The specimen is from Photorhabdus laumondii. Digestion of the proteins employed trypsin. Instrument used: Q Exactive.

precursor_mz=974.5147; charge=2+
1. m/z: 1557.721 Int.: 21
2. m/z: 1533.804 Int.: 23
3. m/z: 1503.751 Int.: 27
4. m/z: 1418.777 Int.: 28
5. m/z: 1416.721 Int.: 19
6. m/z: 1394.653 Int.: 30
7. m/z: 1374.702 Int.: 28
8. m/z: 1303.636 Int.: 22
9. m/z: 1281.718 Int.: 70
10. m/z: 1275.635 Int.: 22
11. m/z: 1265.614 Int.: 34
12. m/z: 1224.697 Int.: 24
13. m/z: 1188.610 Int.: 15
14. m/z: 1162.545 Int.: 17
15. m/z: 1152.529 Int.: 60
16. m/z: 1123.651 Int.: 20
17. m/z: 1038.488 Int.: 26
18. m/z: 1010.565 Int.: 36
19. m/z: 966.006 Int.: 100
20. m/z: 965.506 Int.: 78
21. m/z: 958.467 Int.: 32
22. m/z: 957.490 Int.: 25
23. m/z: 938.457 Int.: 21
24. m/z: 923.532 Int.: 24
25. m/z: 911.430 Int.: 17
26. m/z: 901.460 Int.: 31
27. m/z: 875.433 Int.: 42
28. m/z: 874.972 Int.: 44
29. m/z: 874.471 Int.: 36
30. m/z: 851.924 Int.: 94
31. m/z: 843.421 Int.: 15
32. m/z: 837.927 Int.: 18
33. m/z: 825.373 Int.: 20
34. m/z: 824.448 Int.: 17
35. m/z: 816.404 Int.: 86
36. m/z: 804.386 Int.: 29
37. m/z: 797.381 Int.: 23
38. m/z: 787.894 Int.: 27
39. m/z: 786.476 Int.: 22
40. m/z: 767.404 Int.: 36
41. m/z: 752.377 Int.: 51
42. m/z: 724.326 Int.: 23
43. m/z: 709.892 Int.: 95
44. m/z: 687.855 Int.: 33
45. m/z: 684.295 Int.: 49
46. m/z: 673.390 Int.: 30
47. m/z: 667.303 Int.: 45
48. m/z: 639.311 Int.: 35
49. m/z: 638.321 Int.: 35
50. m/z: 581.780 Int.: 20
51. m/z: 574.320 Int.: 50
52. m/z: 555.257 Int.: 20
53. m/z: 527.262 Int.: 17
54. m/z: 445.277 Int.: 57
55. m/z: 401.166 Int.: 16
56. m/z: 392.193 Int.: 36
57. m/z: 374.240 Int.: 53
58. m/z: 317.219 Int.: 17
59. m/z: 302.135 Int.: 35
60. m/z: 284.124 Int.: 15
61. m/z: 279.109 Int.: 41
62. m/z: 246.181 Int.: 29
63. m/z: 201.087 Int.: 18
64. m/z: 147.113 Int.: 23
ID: AETIDHGTLSHLVEAGAVK, 0.99
Formula: C84H138N24O29; Calculated monoisotopic mass: 1947.0062 Da; Explained intensity: 73%; Protein match: Stability determinant domain-containing protein (GPY51_07960, A0A6L9JM21); Organism: Photorhabdus laumondii; Measured neutral mass: 1947.015 Da
Peak assignments: y1 = 147.113; y2 = 246.181; y3 = 317.219; y4 = 374.240; y5 = 445.277; y6 = 574.320; y7 = 673.390; y8 = 786.476; y9 = 923.532; y10 = 1010.565; y11 = 1123.651; y12 = 1224.697; y13 = 1281.718; y14 = 1418.777; y14(2+) = 709.892; y15 = 1533.804; y15(2+) = 767.404; y17(2+) = 874.471; b2 = 201.087; b3 = 302.135; b6 = 667.303; b7 = 724.326; b8 = 825.373; b9 = 938.457; b11 = 1162.545; b11(2+) = 581.780; b12 = 1275.635; b12(2+) = 638.321; b13 = 1374.702; b13(2+) = 687.855; b14 = 1503.751; b14(2+) = 752.377; b15(2+) = 787.894; b16(2+) = 816.404; b17(2+) = 851.924; b18(2+) = 901.460; b3-H2O = 284.124; a6 = 639.311; a8 = 797.381; precursor-H2O(2+) = 965.506; precursor-NH3(2+) = 966.006; y17(2+) isotope = 874.972